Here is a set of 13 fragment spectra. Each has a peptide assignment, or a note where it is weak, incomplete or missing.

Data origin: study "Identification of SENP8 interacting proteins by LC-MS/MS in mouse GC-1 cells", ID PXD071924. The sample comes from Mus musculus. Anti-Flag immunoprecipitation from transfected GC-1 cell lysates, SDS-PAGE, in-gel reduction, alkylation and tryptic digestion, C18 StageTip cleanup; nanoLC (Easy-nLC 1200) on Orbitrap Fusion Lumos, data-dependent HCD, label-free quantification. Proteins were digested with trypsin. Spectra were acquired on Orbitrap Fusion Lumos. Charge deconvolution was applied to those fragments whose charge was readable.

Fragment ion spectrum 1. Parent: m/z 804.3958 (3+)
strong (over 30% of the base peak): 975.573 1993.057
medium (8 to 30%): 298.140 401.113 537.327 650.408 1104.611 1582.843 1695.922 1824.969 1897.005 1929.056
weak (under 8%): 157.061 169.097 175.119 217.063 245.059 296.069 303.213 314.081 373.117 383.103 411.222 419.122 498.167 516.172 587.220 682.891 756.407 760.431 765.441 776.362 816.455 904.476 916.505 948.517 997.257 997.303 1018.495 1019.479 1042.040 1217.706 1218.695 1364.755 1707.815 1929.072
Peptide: C(pyrocam)TSSPAEIAM(ox)FLEPLDLPHKR [0.75]
Measured neutral mass: 2410.166 Da
Fragment annotation:
  169.10 PA internal
  175.12 y1
  217.06 a2
  245.06 b2
  298.14 PAE internal
  303.21 y2
  314.08 b3-H2O
  401.11 b4-H2O
  411.22 PAEI internal
  419.12 b4
  498.17 b5-H2O
  516.17 b5
  537.33 y4
  587.22 b6
  650.41 y5
  682.89 y11²⁺
  756.41 y12²⁺
  765.44 y6
  904.48 y15-NH3²⁺
  916.51 y16-CH4SO²⁺
  948.52 y16²⁺
  975.57 y8
  1104.61 y9
  1217.71 y10
  1364.76 y11
  1582.84 y13
  1695.92 y14
  1824.97 y15
  1929.06 y17-CH4SO
  1993.06 y17

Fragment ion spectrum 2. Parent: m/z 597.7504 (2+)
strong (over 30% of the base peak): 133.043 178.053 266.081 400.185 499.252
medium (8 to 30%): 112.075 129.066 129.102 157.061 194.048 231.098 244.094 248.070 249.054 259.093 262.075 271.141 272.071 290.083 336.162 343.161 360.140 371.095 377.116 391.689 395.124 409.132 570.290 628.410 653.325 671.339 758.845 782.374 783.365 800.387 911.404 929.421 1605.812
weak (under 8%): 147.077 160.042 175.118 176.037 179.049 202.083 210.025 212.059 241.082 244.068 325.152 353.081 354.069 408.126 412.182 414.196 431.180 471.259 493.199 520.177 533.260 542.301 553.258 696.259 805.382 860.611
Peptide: K(fo)NEVATEEC(cam)S [0.70]; alternatively (fo)-KNEVATEEC(cam)S [0.15]
The doubt is over which residue is modified.
Measured neutral mass: 1193.486 Da
Fragment annotation (first sequence):
  129.10 a1
  133.04 immonium C(cam)
  231.10 TE internal
  241.08 EE-H2O internal
  244.09 NE internal
  248.07 y2-H2O
  259.09 EE internal
  266.08 y2
  271.14 b2
  272.07 EC(cam)-H2O internal
  290.08 EC(cam) internal
  325.15 NEV-H2O internal
  343.16 NEV internal
  360.14 TEE internal
  377.12 y3-H2O
  391.69 b7-H2O²⁺
  395.12 y3
  400.19 b3
  414.20 NEVA internal
  431.18 ATEE internal
  471.26 a4
  499.25 b4
  553.26 b5-NH3
  570.29 b5
  653.33 b6-H2O
  671.34 b6
  696.26 y6
  782.37 b7-H2O
  800.39 b7
  911.40 b8-H2O
  929.42 b8

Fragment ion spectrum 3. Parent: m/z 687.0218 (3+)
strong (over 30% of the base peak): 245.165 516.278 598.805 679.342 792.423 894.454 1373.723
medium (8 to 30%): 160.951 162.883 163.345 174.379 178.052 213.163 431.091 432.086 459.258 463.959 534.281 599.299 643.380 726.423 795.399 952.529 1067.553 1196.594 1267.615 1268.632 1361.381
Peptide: (+26)-VFLRPSPEDEAIYGPNTK [0.30]
Measured neutral mass: 2058.044 Da
Fragment annotation:
  245.17 a2
  459.26 y4
  516.28 y5
  534.28 b9²⁺
  598.81 b10²⁺
  679.34 y6
  726.42 b6
  792.42 y7
  952.53 b8
  1067.55 b9
  1196.59 b10
  1267.62 b11

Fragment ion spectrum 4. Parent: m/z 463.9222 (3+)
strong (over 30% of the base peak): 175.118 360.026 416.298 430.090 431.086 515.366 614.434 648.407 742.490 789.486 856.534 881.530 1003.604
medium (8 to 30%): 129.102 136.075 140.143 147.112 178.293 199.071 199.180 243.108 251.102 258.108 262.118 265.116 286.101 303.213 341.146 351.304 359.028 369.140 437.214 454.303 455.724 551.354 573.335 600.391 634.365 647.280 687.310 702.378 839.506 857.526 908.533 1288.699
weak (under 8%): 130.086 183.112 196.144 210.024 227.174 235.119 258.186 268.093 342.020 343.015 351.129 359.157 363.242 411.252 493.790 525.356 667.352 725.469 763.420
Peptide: TN(-nh3)STFNQVVLKR [0.70]
Measured neutral mass: 1388.745 Da
Fragment annotation:
  175.12 y1
  199.07 b2
  258.11 a3
  258.19 y4²⁺
  268.09 b3-H2O
  286.10 b3
  303.21 y2
  369.14 b4-H2O
  416.30 y3
  493.79 y8-NH3²⁺
  515.37 y4
  614.43 y5
  725.47 y6-NH3
  742.49 y6
  839.51 y7-NH3
  856.53 y7
  1003.60 y8
  1288.70 y11

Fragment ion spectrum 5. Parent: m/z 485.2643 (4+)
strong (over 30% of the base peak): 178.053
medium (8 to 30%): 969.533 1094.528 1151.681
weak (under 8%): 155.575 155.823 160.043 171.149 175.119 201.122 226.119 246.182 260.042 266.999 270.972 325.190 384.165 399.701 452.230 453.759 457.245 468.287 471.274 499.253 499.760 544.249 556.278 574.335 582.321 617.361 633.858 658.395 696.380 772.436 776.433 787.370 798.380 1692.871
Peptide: M(ox)EIAT(-h2o)KDPLNPIKQDVK [0.20]; alternatively M(ox)E(-h2o)IATKDPLNPIKQDVK [0.20]
The doubt is over which residue is modified.
Measured neutral mass: 1937.028 Da
Fragment annotation (first sequence):
  246.18 y2
  325.19 PLN internal
  471.27 y8²⁺
  499.25 b9²⁺
  544.25 b5
  556.28 b10²⁺
  617.36 y5
  633.86 y11²⁺
  787.37 b7
  1094.53 b10-NH3
  1151.68 y10
  1692.87 b15

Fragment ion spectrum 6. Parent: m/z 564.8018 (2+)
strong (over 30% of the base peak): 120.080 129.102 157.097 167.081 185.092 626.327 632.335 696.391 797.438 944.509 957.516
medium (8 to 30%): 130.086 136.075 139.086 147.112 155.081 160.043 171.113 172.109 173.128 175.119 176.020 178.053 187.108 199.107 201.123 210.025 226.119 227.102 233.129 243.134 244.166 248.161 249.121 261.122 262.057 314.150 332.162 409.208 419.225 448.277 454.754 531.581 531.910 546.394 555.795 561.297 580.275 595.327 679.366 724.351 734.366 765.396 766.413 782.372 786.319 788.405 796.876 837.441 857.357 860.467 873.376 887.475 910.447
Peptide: (+26)-ASFTTFTVTK [0.80]
Measured neutral mass: 1127.589 Da
Fragment annotation:
  120.08 immonium F
  129.10 y1-H2O
  130.09 y1-NH3
  147.11 y1
  157.10 a2
  167.08 b2-H2O
  173.13 TV-CO internal
  185.09 b2
  201.12 TV internal
  248.16 y2
  249.12 FT internal
  314.15 b3-H2O
  332.16 b3
  448.28 y4
  555.80 precursor-H2O²⁺
  679.37 y6-NH3
  696.39 y6
  782.37 b7
  797.44 y7
  944.51 y8

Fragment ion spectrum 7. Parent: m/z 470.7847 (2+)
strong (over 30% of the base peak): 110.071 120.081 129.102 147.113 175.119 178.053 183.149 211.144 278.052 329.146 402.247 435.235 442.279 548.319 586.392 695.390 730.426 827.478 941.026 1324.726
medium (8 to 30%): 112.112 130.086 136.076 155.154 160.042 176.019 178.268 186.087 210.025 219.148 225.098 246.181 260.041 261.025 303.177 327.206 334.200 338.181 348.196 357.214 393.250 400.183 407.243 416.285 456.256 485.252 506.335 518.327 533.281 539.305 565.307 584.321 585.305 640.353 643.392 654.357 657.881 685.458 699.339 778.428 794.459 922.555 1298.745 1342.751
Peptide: unidentified
Measured neutral mass: 939.555 Da

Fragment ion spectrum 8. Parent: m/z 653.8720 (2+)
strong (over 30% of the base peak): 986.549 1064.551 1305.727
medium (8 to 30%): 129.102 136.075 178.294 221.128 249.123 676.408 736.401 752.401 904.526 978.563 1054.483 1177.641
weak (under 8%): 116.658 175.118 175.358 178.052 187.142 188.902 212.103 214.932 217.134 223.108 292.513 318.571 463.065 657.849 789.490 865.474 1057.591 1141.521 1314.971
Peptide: KLC(cam)DIFAVLAR as its M+1 isotope [0.99]
Mods: carbamidomethylation on C3
Share of listed intensity explained: 42%
Measured neutral mass: 1305.729 Da (M+1 peak)
Fragment annotation:
  175.12 y1
  676.41 y6
  789.49 y7
  904.53 y8
  1064.55 y9
  1177.64 y10
  1305.73 precursor

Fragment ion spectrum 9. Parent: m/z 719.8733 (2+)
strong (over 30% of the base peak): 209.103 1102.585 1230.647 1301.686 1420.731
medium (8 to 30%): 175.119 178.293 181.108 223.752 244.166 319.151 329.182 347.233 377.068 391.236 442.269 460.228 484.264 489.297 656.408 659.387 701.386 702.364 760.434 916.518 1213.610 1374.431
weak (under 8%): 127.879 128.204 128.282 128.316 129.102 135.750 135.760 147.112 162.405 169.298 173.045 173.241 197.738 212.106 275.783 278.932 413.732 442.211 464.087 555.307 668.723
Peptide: HAQGEK(fo)TTGINVR [0.90]
Mods: formylation on K6
Share of listed intensity explained: 50%
Measured neutral mass: 1437.732 Da
Fragment annotation:
  175.12 y1
  181.11 a2
  209.10 b2
  319.15 b3-H2O
  659.39 y6
  760.43 y7
  916.52 y8
  1102.59 y10
  1213.61 y11-NH3
  1230.65 y11
  1301.69 y12

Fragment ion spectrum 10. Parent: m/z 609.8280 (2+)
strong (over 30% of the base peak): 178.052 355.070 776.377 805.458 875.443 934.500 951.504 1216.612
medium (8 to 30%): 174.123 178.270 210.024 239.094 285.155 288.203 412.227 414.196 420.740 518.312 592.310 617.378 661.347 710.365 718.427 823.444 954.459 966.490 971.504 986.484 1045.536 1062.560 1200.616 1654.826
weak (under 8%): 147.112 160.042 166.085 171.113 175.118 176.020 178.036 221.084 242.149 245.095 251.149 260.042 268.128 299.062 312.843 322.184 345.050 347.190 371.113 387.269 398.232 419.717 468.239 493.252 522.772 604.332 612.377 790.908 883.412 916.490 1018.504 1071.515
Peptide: K(fo)QESTVMVLR [0.90]
Mods: formylation on K1
Share of listed intensity explained: 28%
Measured neutral mass: 1217.641 Da
Fragment annotation:
  175.12 y1
  268.13 b2-NH3
  285.16 b2
  288.20 y2
  387.27 y3
  414.20 b3
  518.31 y4
  522.77 b9²⁺
  617.38 y5
  718.43 y6
  805.46 y7
  916.49 y8-H2O
  934.50 y8
  1045.54 y9-NH3
  1062.56 y9

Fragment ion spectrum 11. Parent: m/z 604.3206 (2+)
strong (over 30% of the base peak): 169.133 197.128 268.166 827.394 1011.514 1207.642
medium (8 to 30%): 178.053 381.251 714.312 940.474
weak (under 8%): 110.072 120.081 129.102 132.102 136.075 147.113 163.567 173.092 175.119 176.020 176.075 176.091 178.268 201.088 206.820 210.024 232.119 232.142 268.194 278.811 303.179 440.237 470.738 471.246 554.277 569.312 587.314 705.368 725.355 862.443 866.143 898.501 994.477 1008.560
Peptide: (+26)-AVAILC(cam)NHQR [0.85]
Mods: an acetaldehyde adduct on the N-terminus and carbamidomethylation on C6
Share of listed intensity explained: 80%
Measured neutral mass: 1206.627 Da
Fragment annotation:
  110.07 immonium H
  169.13 a2
  175.12 y1
  197.13 b2
  268.17 b3
  303.18 y2
  381.25 b4
  440.24 y3
  470.74 y7²⁺
  554.28 y4
  714.31 y5
  827.39 y6
  940.47 y7
  994.48 y8-NH3
  1011.51 y8
  1207.64 precursor

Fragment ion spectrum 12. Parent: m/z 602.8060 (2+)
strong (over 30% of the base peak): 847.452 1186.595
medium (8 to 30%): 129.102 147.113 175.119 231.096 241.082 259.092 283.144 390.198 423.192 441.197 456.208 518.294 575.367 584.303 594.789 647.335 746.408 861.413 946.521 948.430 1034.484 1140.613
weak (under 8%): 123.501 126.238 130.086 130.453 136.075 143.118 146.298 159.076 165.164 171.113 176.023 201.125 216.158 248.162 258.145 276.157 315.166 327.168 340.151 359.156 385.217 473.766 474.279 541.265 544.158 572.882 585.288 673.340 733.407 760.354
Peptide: EEVTVEKNEK [0.99]
Mods: none
Share of listed intensity explained: 41%
Measured neutral mass: 1203.597 Da
Specificity: one end was not made by the enzyme
Fragment annotation:
  129.10 y1-H2O
  130.09 y1-NH3
  147.11 y1
  231.10 a2
  241.08 b2-H2O
  258.15 y2-H2O
  259.09 b2
  276.16 y2
  315.17 y5-H2O²⁺
  340.15 b3-H2O
  390.20 y3
  441.20 b4-H2O
  473.77 y8²⁺
  518.29 y4
  647.34 y5
  746.41 y6
  847.45 y7
  946.52 y8

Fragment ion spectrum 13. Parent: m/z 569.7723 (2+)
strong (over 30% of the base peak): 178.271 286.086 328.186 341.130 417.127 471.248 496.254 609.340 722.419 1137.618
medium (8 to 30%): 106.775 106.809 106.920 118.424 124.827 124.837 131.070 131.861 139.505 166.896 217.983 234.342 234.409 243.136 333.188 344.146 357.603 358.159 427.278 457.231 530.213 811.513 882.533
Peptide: C(pyrocam)AAMLIYGTR [0.70]
Measured neutral mass: 1137.530 Da
Fragment annotation:
  286.09 b3
  333.19 y3
  417.13 b4
  496.25 y4
  530.21 b5
  609.34 y5
  722.42 y6